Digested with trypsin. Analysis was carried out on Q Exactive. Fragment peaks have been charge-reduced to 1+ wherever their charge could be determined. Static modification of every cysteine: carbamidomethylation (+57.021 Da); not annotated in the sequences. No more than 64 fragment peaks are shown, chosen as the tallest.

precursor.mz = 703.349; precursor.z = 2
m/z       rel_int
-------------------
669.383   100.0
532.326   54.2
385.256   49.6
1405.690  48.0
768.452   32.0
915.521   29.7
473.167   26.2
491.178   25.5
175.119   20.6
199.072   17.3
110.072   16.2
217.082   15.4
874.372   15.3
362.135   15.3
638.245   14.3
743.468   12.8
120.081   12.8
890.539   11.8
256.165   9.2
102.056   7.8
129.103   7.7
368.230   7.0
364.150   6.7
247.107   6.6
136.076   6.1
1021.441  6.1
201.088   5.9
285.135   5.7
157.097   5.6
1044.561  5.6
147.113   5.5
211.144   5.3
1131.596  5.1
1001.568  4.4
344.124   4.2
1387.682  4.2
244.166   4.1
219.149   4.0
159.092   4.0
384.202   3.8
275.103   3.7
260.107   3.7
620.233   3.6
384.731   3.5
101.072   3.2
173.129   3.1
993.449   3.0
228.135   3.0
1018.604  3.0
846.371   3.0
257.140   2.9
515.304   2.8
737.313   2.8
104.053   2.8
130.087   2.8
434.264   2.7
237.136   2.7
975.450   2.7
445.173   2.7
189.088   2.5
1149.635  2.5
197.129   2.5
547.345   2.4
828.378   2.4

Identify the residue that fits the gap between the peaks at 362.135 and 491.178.
The gap comes to 129.043. The residue that fits is glutamate (E), residue mass 129.043.

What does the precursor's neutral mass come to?
1404.683 Da, found by subtracting 1.00728 from the m/z and multiplying the difference by 2.

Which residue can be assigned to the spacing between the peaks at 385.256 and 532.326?
The spacing of 147.070 matches phenylalanine (F), whose residue mass is 147.068.

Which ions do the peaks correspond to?
y1 175.119
y3 385.256
y4 532.326
y5 669.383
y6 768.452
y6++ 384.731
y7 915.521
y8 1044.561
y9 1131.596
b2 275.103
b3 362.135
b4 491.178
b5 638.245
b6 737.313
b7 874.372
b8 1021.441
y3-NH3 368.230
y4-NH3 515.304
b3-H2O 344.124
b4-H2O 473.167
b5-H2O 620.233
a2 247.107
a8 993.449
prec 1405.690
internal-SE-CO 189.088
internal-SE-H2O 199.072
internal-PI 211.144
internal-SE 217.082
internal-VH 237.136
internal-HF-CO 257.140
internal-HF 285.135
internal-SEF 364.150
internal-FVH 384.202
immonium Q 101.072
immonium E 102.056
immonium H 110.072
immonium F 120.081
immonium Y 136.076

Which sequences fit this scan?
(-17.03)-QYSEFVHFPIR - secure, 99%